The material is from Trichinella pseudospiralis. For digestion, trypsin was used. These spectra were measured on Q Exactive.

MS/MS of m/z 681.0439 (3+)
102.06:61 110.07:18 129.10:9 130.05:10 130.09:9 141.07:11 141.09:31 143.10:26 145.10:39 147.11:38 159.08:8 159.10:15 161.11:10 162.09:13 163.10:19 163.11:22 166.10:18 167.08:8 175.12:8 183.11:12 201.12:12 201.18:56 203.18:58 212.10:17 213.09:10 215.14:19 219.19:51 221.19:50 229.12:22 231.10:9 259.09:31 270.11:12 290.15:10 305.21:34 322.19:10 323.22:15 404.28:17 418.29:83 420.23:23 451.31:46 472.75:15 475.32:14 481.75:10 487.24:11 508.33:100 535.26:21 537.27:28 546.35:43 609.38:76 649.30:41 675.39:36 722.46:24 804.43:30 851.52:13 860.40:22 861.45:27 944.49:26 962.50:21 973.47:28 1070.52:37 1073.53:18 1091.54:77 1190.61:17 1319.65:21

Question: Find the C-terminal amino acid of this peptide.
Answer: Lysine, written K.

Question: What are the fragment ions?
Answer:
  451.31 y1
  508.33 y2
  609.38 y3
  722.46 y4
  418.29 b1
  546.35 b2
  675.39 b3
  804.43 b4
  861.45 b5
  962.50 b6
  1091.54 b7
  1190.61 b8
  1319.65 b9
  944.49 b6-H2O
  1073.53 b7-H2O
  102.06 imm. E
  305.21 tag ion

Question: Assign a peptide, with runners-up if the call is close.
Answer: (itraq8)-IQEEGTEVELTGK(itraq8) - firm

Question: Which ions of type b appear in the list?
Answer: b1, b2, b3, b4, b5, b6, b7, b8 and b9.